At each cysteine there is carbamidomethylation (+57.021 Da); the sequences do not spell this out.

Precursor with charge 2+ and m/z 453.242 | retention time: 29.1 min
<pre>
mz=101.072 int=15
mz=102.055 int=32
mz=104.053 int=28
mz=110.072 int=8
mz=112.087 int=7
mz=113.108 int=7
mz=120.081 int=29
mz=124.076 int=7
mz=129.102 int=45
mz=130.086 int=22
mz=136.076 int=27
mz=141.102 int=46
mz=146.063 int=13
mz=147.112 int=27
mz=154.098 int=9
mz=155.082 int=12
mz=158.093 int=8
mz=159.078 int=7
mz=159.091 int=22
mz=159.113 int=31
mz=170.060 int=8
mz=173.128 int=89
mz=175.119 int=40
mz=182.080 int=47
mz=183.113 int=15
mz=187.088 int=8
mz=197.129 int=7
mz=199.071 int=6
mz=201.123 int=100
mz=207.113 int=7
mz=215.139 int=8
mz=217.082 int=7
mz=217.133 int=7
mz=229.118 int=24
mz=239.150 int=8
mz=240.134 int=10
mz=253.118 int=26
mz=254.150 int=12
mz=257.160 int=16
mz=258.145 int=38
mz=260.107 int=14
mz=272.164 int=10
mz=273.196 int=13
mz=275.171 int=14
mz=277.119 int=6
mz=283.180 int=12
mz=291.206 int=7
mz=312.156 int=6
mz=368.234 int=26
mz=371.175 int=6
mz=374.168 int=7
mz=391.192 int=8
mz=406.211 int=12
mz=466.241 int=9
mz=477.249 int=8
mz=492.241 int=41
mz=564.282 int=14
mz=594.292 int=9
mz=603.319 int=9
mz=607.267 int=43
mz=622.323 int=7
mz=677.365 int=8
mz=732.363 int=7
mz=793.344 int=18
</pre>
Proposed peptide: VELSAMQK (near certain)
PTMs: none; Molecular formula: C38H68N10O13S; Monoisotopic mass: 904.4688 Da; Bond coverage: 6 of 7; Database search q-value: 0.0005; Order not shown by the fragments: V1-E2
Fragment annotation: 101.07 = imm(Q); 102.06 = imm(E); 104.05 = imm(M); 129.10 = y1-H2O; 130.09 = y1-NH3; 147.11 = y1; 201.12 = a2; 229.12 = b2; 257.16 = y2-H2O; 258.15 = y2-NH3; 275.17 = y2; 406.21 = y3; 477.25 = y4; 564.28 = y5; 677.37 = y6

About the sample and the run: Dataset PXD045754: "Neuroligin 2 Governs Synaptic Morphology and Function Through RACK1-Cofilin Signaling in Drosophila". Sample origin: Drosophila melanogaster. Sample details: extract: affinity pull-down. Proteolytic enzyme: trypsin. The mass spectrometer used was Q Exactive, with HCD as the fragmentation method.